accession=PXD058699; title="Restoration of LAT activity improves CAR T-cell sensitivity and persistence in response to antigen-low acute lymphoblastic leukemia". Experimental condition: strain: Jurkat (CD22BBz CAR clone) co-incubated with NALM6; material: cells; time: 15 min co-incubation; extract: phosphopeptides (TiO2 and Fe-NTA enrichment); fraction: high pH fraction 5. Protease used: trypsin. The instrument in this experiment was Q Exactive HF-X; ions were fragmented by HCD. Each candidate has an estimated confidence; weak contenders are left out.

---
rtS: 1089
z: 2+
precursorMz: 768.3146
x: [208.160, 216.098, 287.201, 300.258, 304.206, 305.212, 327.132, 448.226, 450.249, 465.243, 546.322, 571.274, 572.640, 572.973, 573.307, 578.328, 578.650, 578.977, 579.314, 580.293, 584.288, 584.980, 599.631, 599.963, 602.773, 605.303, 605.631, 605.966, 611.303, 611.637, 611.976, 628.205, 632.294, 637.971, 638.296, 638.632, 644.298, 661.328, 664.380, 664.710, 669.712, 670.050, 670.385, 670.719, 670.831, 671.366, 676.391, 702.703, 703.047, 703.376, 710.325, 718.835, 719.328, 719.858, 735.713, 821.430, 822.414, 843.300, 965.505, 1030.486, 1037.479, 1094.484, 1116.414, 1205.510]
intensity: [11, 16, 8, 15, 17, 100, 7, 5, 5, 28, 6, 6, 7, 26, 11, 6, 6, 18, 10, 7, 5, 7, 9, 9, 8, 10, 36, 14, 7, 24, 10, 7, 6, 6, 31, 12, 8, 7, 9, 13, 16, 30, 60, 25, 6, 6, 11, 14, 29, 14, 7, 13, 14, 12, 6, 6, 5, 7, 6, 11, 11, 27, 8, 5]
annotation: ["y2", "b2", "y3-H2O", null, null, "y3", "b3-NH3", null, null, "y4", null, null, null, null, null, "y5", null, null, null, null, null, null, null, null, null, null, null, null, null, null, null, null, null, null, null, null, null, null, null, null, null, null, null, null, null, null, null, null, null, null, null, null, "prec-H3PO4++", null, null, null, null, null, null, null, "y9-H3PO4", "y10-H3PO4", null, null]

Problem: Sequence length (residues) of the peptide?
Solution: Length: 13 residues.

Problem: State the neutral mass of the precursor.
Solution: 1534.615 Da, from (m/z − 1.00728) × 2.

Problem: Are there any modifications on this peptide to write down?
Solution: Yes, it is modified: phosphorylation on S5, oxidation on M6, carbamidomethylation on C10 and a SILAC label on K13.

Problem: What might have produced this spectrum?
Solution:
#1 TNQGS(ph)M(ox)ENLC(cam)PGK(+4) (prob. 99%)

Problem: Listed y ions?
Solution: y2, y3, y4 and y5.